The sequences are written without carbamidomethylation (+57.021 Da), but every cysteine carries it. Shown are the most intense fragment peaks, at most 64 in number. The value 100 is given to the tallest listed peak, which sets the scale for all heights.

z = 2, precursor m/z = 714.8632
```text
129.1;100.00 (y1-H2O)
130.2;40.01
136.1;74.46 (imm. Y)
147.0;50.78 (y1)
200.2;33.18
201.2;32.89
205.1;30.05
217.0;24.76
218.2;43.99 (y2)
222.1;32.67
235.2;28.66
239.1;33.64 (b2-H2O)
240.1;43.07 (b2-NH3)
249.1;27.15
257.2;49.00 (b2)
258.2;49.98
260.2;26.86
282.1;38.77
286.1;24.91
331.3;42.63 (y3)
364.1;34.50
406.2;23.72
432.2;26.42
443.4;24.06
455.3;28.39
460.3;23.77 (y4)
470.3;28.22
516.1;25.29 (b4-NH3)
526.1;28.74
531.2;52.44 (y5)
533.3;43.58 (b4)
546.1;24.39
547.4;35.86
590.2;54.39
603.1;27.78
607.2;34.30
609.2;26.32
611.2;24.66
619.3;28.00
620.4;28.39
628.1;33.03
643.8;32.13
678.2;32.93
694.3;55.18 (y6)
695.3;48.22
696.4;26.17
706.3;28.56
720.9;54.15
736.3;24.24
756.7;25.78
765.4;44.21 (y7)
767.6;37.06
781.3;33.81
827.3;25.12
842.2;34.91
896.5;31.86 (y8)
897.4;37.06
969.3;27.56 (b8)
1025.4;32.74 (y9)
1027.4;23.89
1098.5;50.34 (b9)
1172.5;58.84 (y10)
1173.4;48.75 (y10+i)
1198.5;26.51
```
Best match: KQFEMAYAELAK (0.99)
Modifications: none
Molecular formula: C65H101N15O19S
Calculated monoisotopic mass: 1427.7119 Da
Mass error: -0.0 ppm
Explained intensity: 40%
Backbone bonds with an ion: 10 of 11
Protein: 5-methyltetrahydropteroyltriglutamate--homocysteine methyltransferase (metE, Q117R7)
Taxon: Trichodesmium erythraeum

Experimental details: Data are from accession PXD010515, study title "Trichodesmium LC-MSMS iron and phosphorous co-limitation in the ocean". The sample analysed here came from Trichodesmium erythraeum IMS101. The sample: strain: IMS101. The protease used was trypsin. Acquisition was done on Orbitrap Fusion. MS2 resolution: low (0.5 m/z tolerance).